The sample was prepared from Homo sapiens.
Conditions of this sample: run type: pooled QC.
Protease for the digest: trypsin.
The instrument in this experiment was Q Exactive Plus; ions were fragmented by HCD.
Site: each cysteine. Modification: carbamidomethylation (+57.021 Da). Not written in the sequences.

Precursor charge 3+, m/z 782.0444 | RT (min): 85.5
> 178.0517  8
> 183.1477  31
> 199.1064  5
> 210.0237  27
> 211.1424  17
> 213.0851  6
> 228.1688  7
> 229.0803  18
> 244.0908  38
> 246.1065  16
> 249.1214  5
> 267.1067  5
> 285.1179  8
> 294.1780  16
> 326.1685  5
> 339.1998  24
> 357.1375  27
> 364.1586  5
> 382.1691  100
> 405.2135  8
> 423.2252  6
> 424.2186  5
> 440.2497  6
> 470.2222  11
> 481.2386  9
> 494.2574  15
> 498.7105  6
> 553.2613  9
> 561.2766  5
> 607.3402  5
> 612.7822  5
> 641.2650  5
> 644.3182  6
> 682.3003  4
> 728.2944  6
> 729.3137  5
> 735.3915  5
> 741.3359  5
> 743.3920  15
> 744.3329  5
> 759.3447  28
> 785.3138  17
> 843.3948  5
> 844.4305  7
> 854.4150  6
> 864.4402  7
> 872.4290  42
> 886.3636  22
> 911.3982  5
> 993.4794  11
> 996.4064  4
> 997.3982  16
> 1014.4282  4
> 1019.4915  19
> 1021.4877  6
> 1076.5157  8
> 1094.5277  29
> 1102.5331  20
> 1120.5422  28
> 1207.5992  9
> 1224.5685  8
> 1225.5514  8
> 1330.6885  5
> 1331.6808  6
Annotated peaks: y3 at 382.1691; b8 at 872.4290; internal PL-CO at 183.1477; b7 at 759.3447; b10 at 1120.5422; internal PLQ at 339.1998; y8 at 886.3636; b10-H2O at 1102.5331; b9 at 1019.4915; internal PL at 211.1424; y7 at 785.3138; internal TGS at 246.1065; y9-NH3 at 997.3982; y4 at 481.2386; y11 at 1224.5685; y2 at 285.1179; a8 at 844.4305; b12 M+1 at 1331.6808; b6 at 644.3182; y6 at 728.2944; b8-H2O at 854.4150; internal TPLQ at 440.2497; b19-H2O++ at 1021.4877; y9-H2O++ at 498.7105; y3-H2O at 364.1586; y11++ at 612.7822; b7-H2O at 741.3359; y2-H2O at 267.1067; b12 at 1330.6885; y5 at 641.2650; internal TP at 199.1064; internal FT at 249.1214; internal VPE at 326.1685; y9-H2O at 996.4064; y9 at 1014.4282
Best candidate: KGLSEEDIFTPLQTGSCVPEH
Confidence: very strong
Calculated mass: 2343.1053 Da
Error: +2.6 ppm
Backbone bonds with an ion: 13 of 20
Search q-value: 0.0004
From protein: Odorant-binding protein 2b (OBP2B, Q9NPH6)
Location: 150-170
Organism: Homo sapiens
Measured neutral mass: 2343.111 Da
Residues the ladder does not order: K1-E6, P11-L12, E20-H21